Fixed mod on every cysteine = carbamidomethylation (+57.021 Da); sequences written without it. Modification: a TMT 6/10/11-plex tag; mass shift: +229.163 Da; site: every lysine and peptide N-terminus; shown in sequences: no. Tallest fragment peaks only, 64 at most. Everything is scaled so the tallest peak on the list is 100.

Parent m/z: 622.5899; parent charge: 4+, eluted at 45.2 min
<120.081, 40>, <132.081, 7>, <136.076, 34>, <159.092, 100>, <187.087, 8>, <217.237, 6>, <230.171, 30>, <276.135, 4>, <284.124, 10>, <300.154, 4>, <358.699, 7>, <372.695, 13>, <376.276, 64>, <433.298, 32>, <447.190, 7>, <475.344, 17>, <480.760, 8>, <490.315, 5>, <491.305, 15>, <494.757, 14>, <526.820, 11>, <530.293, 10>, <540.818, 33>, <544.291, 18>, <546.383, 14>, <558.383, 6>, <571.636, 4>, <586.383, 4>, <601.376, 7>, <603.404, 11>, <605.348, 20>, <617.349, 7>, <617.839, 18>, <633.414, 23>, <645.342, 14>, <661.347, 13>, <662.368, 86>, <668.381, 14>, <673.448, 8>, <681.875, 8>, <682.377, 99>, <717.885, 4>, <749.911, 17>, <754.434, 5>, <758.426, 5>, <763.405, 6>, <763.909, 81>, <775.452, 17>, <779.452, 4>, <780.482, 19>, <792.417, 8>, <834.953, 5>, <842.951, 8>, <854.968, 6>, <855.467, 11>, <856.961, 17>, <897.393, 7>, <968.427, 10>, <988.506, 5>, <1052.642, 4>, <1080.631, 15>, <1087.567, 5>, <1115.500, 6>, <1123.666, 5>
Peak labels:
imm(Y)	136.076
imm(W)	159.092
tag ion	230.171
internal PGE	284.124
y1	376.276
internal PGEY	447.190
y2	491.305
b5++	540.818
y3	605.348
y4-NH3	645.342
y4	662.368
b8++	682.377
y5-NH3	758.426
b9++	763.909
y5	775.452
b5	1080.631
Matches:
#1 KYCGLPGEYWLGNDK (confidence 0.99)
Theoretical neutral mass: 2486.3237 Da | Mass error: +2.7 ppm | Intensity explained: 56% | Bonds covered: 8 of 14 | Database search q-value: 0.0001

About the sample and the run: Derived from Rattus norvegicus. Adenohypophysis lysed in 8 M urea, reduced, alkylated, trypsin digested, TMT labelled, high-pH reverse-phase fractionated, IMAC phosphopeptide enrichment; EASY-nLC 1200 nanoLC coupled to Q Exactive HF-X, DDA, MaxQuant. Sample conditions: material: adenohypophysis; multiplexed conditions: negative control and GnRH (gonadorelin) treated. Enzymatic digestion was performed using trypsin. How were the ions fragmented? By HCD.